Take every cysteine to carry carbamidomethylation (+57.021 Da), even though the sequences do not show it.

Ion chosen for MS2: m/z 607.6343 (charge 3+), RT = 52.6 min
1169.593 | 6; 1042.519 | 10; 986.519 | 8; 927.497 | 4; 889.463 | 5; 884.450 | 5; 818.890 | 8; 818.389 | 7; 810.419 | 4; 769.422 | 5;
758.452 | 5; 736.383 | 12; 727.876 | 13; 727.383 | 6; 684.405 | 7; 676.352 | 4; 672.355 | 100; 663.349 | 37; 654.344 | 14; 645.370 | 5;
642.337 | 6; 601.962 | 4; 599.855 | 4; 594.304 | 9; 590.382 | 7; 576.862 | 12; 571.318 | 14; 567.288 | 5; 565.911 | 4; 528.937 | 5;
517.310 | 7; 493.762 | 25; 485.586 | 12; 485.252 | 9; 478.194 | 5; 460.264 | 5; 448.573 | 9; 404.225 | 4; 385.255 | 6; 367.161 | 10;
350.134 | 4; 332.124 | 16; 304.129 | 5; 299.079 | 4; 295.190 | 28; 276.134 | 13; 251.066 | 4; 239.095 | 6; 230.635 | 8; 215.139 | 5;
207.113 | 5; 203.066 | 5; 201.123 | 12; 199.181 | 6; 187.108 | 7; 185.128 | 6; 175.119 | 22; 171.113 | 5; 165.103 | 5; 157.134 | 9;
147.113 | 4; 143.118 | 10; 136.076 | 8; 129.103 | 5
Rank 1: N[+0.9840]SFQPISSLRDDERR
Reliability: 90%
Monoisotopic mass: 1819.8813 Da; Precursor error: -0.1 ppm; Matched intensity: 39%; Backbone bonds with an ion: 6 of 14; Organism: Homo sapiens; Neutral mass: 1819.881 Da
Assigned peaks:
1169.593 | 6 "unassigned"; 1042.519 | 10 "unassigned"; 986.519 | 8 "unassigned"; 927.497 | 4 "unassigned"; 889.463 | 5 "unassigned"; 884.450 | 5 "unassigned"; 818.890 | 8 "unassigned"; 818.389 | 7 "unassigned"; 810.419 | 4 "unassigned"; 769.422 | 5 "unassigned";
758.452 | 5 "unassigned"; 736.383 | 12 "y(12) 2+"; 727.876 | 13 "y(12)-NH3 2+"; 727.383 | 6 "y(12)-H2O 2+"; 684.405 | 7 "unassigned"; 676.352 | 4 "unassigned"; 672.355 | 100 "y(11) 2+"; 663.349 | 37 "y(11)-H2O 2+"; 654.344 | 14 "unassigned"; 645.370 | 5 "unassigned";
642.337 | 6 "unassigned"; 601.962 | 4 "precursor-NH3 3+"; 599.855 | 4 "unassigned"; 594.304 | 9 "unassigned"; 590.382 | 7 "unassigned"; 576.862 | 12 "unassigned"; 571.318 | 14 "unassigned"; 567.288 | 5 "y(9) 2+"; 565.911 | 4 "unassigned"; 528.937 | 5 "unassigned";
517.310 | 7 "unassigned"; 493.762 | 25 "unassigned"; 485.586 | 12 "unassigned"; 485.252 | 9 "unassigned"; 478.194 | 5 "b(4)"; 460.264 | 5 "y(3)"; 448.573 | 9 "unassigned"; 404.225 | 4 "unassigned"; 385.255 | 6 "unassigned"; 367.161 | 10 "unassigned";
350.134 | 4 "b(3)"; 332.124 | 16 "b(3)-H2O"; 304.129 | 5 "unassigned"; 299.079 | 4 "unassigned"; 295.190 | 28 "unassigned"; 276.134 | 13 "unassigned"; 251.066 | 4 "unassigned"; 239.095 | 6 "unassigned"; 230.635 | 8 "y(3) 2+"; 215.139 | 5 "unassigned";
207.113 | 5 "unassigned"; 203.066 | 5 "b(2)"; 201.123 | 12 "unassigned"; 199.181 | 6 "unassigned"; 187.108 | 7 "unassigned"; 185.128 | 6 "unassigned"; 175.119 | 22 "y(1)"; 171.113 | 5 "unassigned"; 165.103 | 5 "unassigned"; 157.134 | 9 "unassigned";
147.113 | 4 "unassigned"; 143.118 | 10 "unassigned"; 136.076 | 8 "unassigned"; 129.103 | 5 "unassigned"

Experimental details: The material is from Homo sapiens. Conditions of this sample: strain: A549; material: cells; treatment: TNF-alpha; extract: FLAG-TNF receptor complex pull-down, in-gel digestion; method: SILAC labelling; fraction: 2. The peptides result from digestion with trypsin. Fragmentation = HCD.